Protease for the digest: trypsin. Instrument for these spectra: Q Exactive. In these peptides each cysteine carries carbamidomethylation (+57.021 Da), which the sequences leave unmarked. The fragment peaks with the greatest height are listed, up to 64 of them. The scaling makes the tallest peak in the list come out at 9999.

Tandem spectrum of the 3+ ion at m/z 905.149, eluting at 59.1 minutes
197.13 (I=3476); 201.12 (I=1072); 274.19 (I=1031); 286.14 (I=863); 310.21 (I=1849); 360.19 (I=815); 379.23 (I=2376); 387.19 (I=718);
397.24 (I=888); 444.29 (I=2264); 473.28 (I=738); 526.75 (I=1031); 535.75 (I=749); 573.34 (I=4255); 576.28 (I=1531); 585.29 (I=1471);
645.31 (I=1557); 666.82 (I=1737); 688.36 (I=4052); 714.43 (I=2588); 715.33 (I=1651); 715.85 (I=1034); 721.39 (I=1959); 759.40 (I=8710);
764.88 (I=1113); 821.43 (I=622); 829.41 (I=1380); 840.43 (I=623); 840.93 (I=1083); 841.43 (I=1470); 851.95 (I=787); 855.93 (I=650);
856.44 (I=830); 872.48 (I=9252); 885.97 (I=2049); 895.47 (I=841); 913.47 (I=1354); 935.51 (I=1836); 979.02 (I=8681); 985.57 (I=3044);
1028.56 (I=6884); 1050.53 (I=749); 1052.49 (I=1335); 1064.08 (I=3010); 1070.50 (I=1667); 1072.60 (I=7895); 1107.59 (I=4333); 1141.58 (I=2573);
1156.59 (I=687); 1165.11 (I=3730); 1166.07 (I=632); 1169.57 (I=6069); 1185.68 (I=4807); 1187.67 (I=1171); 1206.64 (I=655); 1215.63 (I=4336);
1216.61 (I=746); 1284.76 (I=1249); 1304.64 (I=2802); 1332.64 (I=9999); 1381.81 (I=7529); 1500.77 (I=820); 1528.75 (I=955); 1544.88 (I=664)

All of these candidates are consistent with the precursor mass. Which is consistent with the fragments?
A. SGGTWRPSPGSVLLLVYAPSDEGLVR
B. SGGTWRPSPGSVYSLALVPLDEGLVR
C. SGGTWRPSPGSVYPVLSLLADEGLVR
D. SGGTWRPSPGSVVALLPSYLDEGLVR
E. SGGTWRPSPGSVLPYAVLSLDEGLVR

Choice C (SGGTWRPSPGSVYPVLSLLADEGLVR). b and y ions with a match: 11 for A, 13 for B, 22 for C, 10 for D and 11 for E.

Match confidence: 99%
Peak annotations: y2 274.19; y4 444.29; y5 573.34; y6 688.36; y7 759.40; y8 872.48; y9 985.57; y10 1072.60; y11 1185.68; y12 1284.76; y13 1381.81; y14 1544.88; b6 645.31; b11 1070.50; b11²⁺ 535.75; b12 1169.57; b12²⁺ 585.29; b13 1332.64; b13²⁺ 666.82; b15 1528.75; b15²⁺ 764.88; b16²⁺ 821.43; b11-H2O 1052.49; b11-H2O²⁺ 526.75; b12-H2O²⁺ 576.28; b17-H2O²⁺ 855.93; a12 1141.58; a13 1304.64; a15 1500.77; int. PV 197.13; int. LS 201.12; int. PVL 310.21; int. VYP 360.19; int. PVLS 397.24; int. YPVL 473.28; b17-H2O²⁺ isotope 856.44